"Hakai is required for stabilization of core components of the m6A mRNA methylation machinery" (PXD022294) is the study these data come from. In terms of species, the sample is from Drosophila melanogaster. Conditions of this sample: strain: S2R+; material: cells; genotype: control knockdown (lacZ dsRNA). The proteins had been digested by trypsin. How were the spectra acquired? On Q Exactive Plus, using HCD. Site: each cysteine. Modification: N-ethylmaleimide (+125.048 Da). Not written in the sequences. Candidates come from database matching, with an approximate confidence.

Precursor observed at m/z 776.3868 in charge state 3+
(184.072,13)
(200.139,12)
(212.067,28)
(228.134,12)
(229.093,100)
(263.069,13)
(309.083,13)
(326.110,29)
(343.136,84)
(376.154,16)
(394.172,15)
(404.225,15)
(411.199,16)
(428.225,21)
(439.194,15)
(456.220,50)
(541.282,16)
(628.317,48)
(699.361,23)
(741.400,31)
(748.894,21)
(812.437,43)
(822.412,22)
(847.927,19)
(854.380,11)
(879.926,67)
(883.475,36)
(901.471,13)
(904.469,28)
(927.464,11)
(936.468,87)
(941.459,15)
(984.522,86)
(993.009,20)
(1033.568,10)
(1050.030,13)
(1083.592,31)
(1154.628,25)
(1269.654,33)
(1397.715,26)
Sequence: NNNIIDM(ox)VQDAVTAALSHTGAR
Est. probability: 99%
PTMs: oxidation on M7
Mass error: +2.2 ppm
Backbone bonds with an ion: 17 of 21
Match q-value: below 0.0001
Order not fixed by the main ion series: T19-R22
Fragment annotation: y4 404.23; y5 541.28; y6 628.32; y7 741.40; y8 812.44; y9 883.48; y10 984.52; y11 1083.59; y12 1154.63; y13 1269.65; y14 1397.72; y14^2 699.36; y15^2 748.89; y16^2 822.41; y17^2 879.93; y18^2 936.47; y19^2 993.01; y20^2 1050.03; b2 229.09; b3 343.14; b4 456.22; y17-CH4SO^2 847.93; y18-CH4SO^2 904.47; y18-H2O^2 927.46; b2-NH3 212.07; b3-NH3 326.11; b4-NH3 439.19; a4 428.23; int NI-CO 200.14; int NI 228.13; int DM(ox) 263.07; int IDM(ox) 376.15